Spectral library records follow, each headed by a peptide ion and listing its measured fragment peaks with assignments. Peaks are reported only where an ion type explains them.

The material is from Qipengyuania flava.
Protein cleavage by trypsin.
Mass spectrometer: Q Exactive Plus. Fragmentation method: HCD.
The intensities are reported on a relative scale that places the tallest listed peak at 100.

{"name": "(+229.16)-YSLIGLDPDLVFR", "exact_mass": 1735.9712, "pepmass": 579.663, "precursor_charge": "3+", "mz": [112.087, 120.081, 136.076, 143.118, 158.092, 171.112, 175.119, 185.092, 185.164, 201.123, 213.087, 213.160, 229.117, 230.170, 286.139, 305.160, 322.186, 326.170, 328.113, 364.709, 365.239, 373.713, 393.233, 404.231, 421.254, 425.240, 441.198, 452.271, 462.255, 480.265, 517.312, 534.339, 565.353, 575.337, 593.349, 632.343, 649.365, 678.438, 706.433, 729.398, 746.418, 763.454, 861.441, 991.560], "intensity": [2, 11, 1, 35, 4, 26, 25, 10, 2, 2, 22, 2, 11, 19, 10, 11, 11, 19, 7, 2, 2, 21, 14, 2, 10, 5, 2, 5, 6, 53, 1, 47, 22, 10, 92, 4, 31, 6, 33, 1, 100, 56, 16, 15], "ann": ["immonium R-NH3", "immonium F", "immonium Y", "int IG-CO", "y1-NH3", "int IG", "y1", "int DP-CO", "int LV-CO", "int SL", "int DP", "int LV", "int LD", "intact tag", "int GLD", "y2-NH3", "y2", "int LDP", "int DPD", "y6-H2O++", "a1", "y6++", "b1", "y3-NH3", "y3", "int PDLV", "int LDPD", "a2", "b2-H2O", "b2", "y4-NH3", "y4", "a3", "b3-H2O", "b3", "y5-NH3", "y5", "a4", "b4", "y6-NH3", "y6", "b5", "y7", "b7"]}
Certainty: 0.99